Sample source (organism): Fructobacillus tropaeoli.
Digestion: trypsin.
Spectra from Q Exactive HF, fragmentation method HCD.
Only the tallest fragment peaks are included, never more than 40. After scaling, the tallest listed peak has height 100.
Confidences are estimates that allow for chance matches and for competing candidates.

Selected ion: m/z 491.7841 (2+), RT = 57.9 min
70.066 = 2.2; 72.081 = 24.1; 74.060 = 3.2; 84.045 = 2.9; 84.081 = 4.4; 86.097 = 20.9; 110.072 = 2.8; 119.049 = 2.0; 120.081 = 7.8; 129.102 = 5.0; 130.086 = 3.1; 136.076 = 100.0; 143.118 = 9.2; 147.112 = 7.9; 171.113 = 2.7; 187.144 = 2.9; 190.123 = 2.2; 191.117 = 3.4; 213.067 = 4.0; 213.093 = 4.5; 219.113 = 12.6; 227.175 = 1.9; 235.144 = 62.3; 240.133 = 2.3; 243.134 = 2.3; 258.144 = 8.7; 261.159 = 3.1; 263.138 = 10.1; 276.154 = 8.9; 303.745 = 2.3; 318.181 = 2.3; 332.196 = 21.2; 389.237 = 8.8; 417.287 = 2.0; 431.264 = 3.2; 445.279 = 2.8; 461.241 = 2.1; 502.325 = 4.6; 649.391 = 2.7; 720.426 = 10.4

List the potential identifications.
YVAFLIEK
Confidence in the match: 0.99

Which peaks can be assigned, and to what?
ion	m/z
immonium V	72.08
immonium E-H2O	84.05
immonium K-NH3	84.08
immonium L/I	86.10
immonium F	120.08
y1-H2O	129.10
y1-NH3	130.09
immonium Y	136.08
VA-CO internal	143.12
y1	147.11
VA internal	171.11
AF-CO internal	191.12
AF internal	219.11
LI internal	227.18
a2	235.14
IE internal	243.13
y2-H2O	258.14
FL internal	261.16
b2	263.14
y2	276.15
VAF internal	318.18
AFL internal	332.20
y3	389.24
VAFL internal	431.26
AFLI internal	445.28
y4	502.33
y5	649.39
y6	720.43

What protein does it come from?
Asparagine--tRNA ligase (asnS, A0A3F3H614), residues 247 to 254.